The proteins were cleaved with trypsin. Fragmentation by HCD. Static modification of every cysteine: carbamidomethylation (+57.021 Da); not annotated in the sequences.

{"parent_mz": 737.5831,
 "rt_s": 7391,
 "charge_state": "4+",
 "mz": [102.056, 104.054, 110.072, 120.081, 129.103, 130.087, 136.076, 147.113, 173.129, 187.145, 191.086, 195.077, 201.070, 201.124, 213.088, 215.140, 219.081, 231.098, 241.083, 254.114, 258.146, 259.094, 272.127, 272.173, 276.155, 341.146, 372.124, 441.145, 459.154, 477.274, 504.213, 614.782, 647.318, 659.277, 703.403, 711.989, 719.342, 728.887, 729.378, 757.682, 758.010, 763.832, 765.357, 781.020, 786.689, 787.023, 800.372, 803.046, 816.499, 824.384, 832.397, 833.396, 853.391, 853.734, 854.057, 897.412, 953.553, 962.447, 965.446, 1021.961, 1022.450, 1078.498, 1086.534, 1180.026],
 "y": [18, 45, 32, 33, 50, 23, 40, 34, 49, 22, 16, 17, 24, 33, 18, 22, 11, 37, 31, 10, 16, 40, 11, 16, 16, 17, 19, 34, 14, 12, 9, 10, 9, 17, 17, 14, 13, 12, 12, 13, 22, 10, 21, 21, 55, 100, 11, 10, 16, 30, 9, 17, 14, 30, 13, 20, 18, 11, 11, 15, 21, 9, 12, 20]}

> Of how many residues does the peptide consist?
Peptide length = 24 residues.

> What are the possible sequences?
* EEMSLSDLNSQDRVDHEEWEM(+15.99)VPR, 99%

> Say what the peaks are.
y2: 272.173
y5: 647.318
y6: 833.396
y7: 962.447
y9++: 614.782
y16++: 1021.961
y17++: 1078.498
y17+++: 719.342
y18+++: 757.682
y19+++: 786.689
y20+++: 824.384
y21+++: 853.391
b2: 259.094
b2-H2O: 241.083
b3-H2O: 372.124
b4-H2O: 459.154
b6-H2O: 659.277
a1: 102.056
a2: 231.098
imm(M): 104.054
imm(H): 110.072
y18+++ M+1: 758.010
y19+++ M+1: 787.023